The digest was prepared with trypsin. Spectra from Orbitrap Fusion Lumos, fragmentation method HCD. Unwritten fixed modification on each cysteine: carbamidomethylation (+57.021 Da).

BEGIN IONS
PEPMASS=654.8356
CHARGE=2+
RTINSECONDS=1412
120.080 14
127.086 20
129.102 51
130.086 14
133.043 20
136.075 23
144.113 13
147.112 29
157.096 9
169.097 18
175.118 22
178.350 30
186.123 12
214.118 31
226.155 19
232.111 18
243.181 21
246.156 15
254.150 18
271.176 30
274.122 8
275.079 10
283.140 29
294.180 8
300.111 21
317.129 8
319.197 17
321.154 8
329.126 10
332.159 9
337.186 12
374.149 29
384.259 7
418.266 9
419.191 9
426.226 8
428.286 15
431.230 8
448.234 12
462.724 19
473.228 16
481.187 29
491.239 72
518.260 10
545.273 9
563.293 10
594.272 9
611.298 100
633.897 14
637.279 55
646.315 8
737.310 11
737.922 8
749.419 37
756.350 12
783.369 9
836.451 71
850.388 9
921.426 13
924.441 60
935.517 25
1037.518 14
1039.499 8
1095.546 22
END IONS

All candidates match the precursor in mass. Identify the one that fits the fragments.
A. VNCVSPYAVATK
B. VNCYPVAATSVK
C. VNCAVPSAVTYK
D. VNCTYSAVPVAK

A (VNCVSPYAVATK). The number of matched b and y ions is 9 for A, 5 for B, 5 for C and 5 for D.

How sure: almost certain, 99%
Marked peaks: y1-H2O+ 129.102, y1-NH3+ 130.086, C(cam) immonium 133.043, Y immonium 136.075, y1+ 147.112, a2+ 186.123, b2+ 214.118, y3+ 319.197, int PYA 332.159, b3+ 374.149, y4+ 418.266, int SPYA 419.191, int PYAV 431.230, parent-NH3++ 646.315, y7+ 749.419, y8+ 836.451, y9+ 935.517, y10+ 1095.546